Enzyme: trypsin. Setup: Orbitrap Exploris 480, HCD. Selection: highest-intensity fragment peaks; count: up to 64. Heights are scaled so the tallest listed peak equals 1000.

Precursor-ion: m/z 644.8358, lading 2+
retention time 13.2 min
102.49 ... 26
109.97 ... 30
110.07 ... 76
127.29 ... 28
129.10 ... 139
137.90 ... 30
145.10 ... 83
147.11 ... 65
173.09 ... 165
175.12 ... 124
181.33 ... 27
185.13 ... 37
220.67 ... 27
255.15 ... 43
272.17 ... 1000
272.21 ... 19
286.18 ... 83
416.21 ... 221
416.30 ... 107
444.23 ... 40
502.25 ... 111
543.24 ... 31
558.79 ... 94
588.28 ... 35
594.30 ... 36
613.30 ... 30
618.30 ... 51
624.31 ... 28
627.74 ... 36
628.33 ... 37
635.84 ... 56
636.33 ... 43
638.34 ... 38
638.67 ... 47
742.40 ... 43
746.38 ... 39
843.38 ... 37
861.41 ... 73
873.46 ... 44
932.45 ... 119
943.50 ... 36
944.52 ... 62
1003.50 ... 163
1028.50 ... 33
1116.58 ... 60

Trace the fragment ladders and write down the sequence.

The uncharged mass of the precursor at m/z 644.8358 (2+) is 1287.657 Da.

y series, read from the C-terminus, beginning at water plus a proton (19.018):
y1 147.11: +128.09 = K
y? 416.21: +269.10 = an open gap
y? 618.30: +202.09 = possibly A + M, or C + V, or T + T (order not shown)
y? 746.38: +128.08 = K
y? 861.41: +115.03 = D
y? 932.45: +71.04 = A
y? 1003.50: +71.05 = A
y? 1116.58: +113.08 = L/I
Between the last y ion and the whole peptide (MH+): 172.08 = possibly A + T (order not shown)

b ladder (N-terminus first), start = proton (1.007):
b2 173.09: +172.08 = possibly A + T (order not shown)
b3 286.18: +113.09 = L/I
b? 742.40: +456.22 = an open gap
b? 873.46: +131.06 = M

Across the two ladders, b 742.40 to the complement of y 618.30: 71.03 = A

So far the sequence reads [gap 172.08]LAADKAM[gap 269.10]K, with masses in place of the unread parts. I and L are not distinguished.

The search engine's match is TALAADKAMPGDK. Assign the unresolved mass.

172.08 Da is TA, whose residues add up to 172.085.
269.10 Da is PGD, whose residues add up to 269.101.
Total: 1287.649 Da calculated, 1287.657 Da from the precursor.

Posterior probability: 0.99
Peak assignments: 129.10 = y1-H2O+, 145.10 = a2+, 147.11 = y1+, 173.09 = b2+, 286.18 = b3+, 416.21 = y4+, 502.25 = y10++, 558.79 = y11++, 594.30 = y12++, 618.30 = y6+, 742.40 = b8+, 746.38 = y7+, 861.41 = y8+, 873.46 = b9+, 932.45 = y9+, 1003.50 = y10+, 1116.58 = y11+